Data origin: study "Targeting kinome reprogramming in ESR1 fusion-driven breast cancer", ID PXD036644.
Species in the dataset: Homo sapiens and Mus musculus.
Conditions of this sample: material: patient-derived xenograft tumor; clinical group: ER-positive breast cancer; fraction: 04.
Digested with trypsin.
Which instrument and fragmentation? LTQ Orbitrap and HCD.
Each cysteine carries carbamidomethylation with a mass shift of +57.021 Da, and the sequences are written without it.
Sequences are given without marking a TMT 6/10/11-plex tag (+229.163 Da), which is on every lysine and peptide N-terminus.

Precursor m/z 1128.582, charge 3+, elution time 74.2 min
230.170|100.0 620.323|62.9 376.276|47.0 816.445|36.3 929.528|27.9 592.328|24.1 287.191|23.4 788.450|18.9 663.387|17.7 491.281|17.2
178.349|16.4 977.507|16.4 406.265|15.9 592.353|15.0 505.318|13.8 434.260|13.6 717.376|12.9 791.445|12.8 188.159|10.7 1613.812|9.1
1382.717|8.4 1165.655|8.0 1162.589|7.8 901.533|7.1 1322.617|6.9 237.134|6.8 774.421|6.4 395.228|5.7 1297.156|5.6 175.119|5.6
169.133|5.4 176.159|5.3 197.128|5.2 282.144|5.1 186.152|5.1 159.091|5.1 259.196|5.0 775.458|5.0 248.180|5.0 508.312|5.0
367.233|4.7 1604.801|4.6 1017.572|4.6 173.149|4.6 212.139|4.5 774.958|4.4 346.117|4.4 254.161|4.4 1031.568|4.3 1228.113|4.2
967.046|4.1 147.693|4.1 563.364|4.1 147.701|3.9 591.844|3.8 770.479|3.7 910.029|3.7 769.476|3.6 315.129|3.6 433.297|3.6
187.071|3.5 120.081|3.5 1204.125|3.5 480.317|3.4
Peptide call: GFGEPVLPRPPSLIQN[+0.9840]ECGQGEQASEK
Est. probability: 45%
Competing matches: GFGEPVLPRPPSLIQ[+0.9840]NECGQGEQASEK (confidence 40%); anything else (confidence 15%)
Organism: Homo sapiens; Precursor neutral mass: 3382.724 Da
Annotated peaks for the leading candidate: 376.276 (y1), 505.318 (y2), 592.353 (y3), 663.387 (y4), 791.445 (y5), 977.507 (y7), 1162.589 (y9), 1322.617 (y10), 1228.113 (y20++), 1382.717 (y23++), 287.191 (b1), 434.260 (b2), 491.281 (b3), 620.323 (b4), 717.376 (b5), 816.445 (b6), 929.528 (b7), 591.844 (b9++), 967.046 (b16++), 1031.568 (b17++), 1204.125 (b20++), 1297.156 (b22++), 774.421 (y5-NH3), 1165.655 (b9-NH3), 259.196 (a1), 406.265 (a2), 592.328 (a4), 788.450 (a6), 901.533 (a7), 169.133 (internal PV-CO), 187.071 (internal GE), 197.128 (internal PV), 254.161 (internal PR), 282.144 (internal PPS), 315.129 (internal QGE), 346.117 (internal CGQ), 395.228 (internal PPSL), 508.312 (internal PPSLI), 563.364 (internal PVLPR), 120.081 (imm. F), 230.170 (intact tag)